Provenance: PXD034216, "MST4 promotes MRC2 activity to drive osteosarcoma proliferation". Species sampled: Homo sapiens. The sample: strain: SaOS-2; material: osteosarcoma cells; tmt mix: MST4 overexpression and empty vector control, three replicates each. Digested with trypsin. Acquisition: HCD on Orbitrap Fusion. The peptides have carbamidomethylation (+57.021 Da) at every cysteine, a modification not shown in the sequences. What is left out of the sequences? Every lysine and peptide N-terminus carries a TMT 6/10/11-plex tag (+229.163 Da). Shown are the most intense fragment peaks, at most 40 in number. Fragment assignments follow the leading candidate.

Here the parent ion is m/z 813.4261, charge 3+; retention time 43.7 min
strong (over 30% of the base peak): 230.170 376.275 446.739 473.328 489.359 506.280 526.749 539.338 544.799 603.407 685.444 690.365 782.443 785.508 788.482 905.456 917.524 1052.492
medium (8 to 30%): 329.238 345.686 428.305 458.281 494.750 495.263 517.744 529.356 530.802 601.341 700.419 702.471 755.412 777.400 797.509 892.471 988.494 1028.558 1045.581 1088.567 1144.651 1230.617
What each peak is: y1 376.275 | y2 489.359 | y3 603.407 | y5 788.482 | y6 917.524 | y7 1045.581 | y8 1144.651 | b2 506.280 | b4 690.365 | b5 777.400 | b6 905.456 | b7 1052.492 | y7-17 1028.558 | b7-64 988.494 | b9-64 1230.617 | intact tag 230.170
Assignment: FEPSSQM[Oxidation]IEVQEGQNLK 0.99
Modifications: oxidation on M7; Elemental formula: C100[13C]8H174N24[15N]2O35S; Precursor mass error: -0.0 ppm; Bonds covered: 12 of 16